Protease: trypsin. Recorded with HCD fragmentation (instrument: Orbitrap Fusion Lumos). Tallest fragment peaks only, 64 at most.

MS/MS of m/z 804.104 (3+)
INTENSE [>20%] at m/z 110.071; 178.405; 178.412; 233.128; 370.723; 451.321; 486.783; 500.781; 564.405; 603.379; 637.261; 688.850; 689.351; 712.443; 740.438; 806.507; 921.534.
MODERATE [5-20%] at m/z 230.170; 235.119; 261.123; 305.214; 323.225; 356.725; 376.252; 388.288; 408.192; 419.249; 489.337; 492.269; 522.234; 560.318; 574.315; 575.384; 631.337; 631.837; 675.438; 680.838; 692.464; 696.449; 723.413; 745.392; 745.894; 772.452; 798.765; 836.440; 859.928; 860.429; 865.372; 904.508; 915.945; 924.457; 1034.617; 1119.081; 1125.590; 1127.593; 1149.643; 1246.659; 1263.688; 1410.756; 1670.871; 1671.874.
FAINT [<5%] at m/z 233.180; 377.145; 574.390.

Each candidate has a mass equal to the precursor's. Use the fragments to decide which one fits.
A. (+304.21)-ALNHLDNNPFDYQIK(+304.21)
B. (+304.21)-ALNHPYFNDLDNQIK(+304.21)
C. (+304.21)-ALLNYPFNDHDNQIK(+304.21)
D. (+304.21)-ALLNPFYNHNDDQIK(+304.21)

The answer is B. Matched b and y fragment ions: 10 for A, 22 for B, 9 for C and 6 for D.

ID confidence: secure
Assignments:
y1	451.32
y2	564.41
y3	692.46
y4	806.51
y5	921.53
y6	1034.62
y7	1149.64
y8	1263.69
y9	1410.76
y11	1670.87
b1	376.25
b2	489.34
b3	603.38
b4	740.44
b4 2+	370.72
b5 2+	419.25
b6 2+	500.78
b7 2+	574.32
b8 2+	631.34
b9 2+	688.85
b10 2+	745.39
b12 2+	859.93
y3-NH3	675.44
y5-NH3	904.51
y8-NH3	1246.66
b4-NH3	723.41
b6-NH3 2+	492.27
a3	575.38
a4	712.44
int. PY-CO	233.13
int. HP	235.12
int. PY	261.12
int. FND	377.15
int. PYF	408.19
int. PYFN	522.23
int. PYFND	637.26
imm. H	110.07
intact tag	305.21
b8 2+ isotope	631.84
b9 2+ isotope	689.35
b10 2+ isotope	745.89
b12 2+ isotope	860.43
y11 isotope	1671.87